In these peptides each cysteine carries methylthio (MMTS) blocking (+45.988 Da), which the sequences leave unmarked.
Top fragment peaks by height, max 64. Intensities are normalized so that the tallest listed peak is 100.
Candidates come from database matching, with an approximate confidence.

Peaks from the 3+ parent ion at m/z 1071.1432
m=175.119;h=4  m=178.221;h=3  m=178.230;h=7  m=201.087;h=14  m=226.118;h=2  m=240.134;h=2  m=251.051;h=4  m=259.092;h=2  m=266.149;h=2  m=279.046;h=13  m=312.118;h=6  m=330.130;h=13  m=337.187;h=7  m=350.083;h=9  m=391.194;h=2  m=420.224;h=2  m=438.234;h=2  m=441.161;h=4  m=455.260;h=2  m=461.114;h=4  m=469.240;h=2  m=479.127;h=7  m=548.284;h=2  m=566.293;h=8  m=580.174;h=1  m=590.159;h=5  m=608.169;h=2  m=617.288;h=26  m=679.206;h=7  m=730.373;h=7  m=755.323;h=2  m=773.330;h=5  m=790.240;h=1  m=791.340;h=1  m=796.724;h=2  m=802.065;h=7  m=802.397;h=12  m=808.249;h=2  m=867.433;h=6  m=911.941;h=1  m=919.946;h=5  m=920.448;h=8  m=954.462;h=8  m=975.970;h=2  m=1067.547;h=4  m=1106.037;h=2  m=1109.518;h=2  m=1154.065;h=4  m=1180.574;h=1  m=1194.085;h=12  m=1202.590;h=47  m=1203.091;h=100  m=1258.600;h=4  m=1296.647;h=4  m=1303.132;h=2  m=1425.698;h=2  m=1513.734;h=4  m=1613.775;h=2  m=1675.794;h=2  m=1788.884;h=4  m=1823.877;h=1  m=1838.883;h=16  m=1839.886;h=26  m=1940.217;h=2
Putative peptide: CEAEEAEPPAATQPQTSETQISHLPESER (99%)
Modifications: only the fixed ones; Molecular formula: C131H207N37O53S2; Calculated monoisotopic mass: 3210.4081 Da; Error: -0.1 ppm; Share of listed intensity explained: 85%; Backbone bonds with an ion: 18 of 28; Source protein: MKIAA0670 protein (Acin1, Q80TU6); Species: Mus musculus
Labelled peaks: y22++ 13C 1203.091, y22++ 1202.590, y5 617.288, y16 13C 1839.886, y16 1838.883, internal EA 201.087, b2 279.046, internal EAE 330.130, y22-NH3++ 1194.085, b3 350.083, y8 954.462, y16++ 13C 920.448, internal PPAATQ 566.293, b6 679.206, internal PPAA 337.187, y6 730.373, b4 479.127, internal EAE-H2O 312.118, y7 867.433, b5-H2O 590.159, y16++ 919.946, y11 1296.647, y23-NH3++ 1258.600, b4-H2O 461.114, y21++ 1154.065, a2 251.051, y1 175.119, y9 1067.547, y3 391.194, internal PAATQ 469.240, y14 1613.775, internal PPA 266.149, internal PAA 240.134, b5 608.169, b7 808.249, y12 1425.698, internal EE 259.092, internal PPAAT 438.234, internal QP 226.118, a5 580.174, b7-H2O 790.240

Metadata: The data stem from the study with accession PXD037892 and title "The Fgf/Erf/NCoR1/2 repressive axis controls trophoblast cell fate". Sample: Mus musculus. Sample details: strain: TSGFP trophoblast stem cell line; material: trophoblast stem cells; genotype: Tbl1x-3xFlag overexpression; treatment: PD0325901; dose: 3 µM; extract: anti-FLAG co-immunoprecipitation of nuclear extract, on-bead digest; method: Orbitrap Fusion Lumos. The peptides result from digestion with trypsin. Peptide fragmentation: HCD.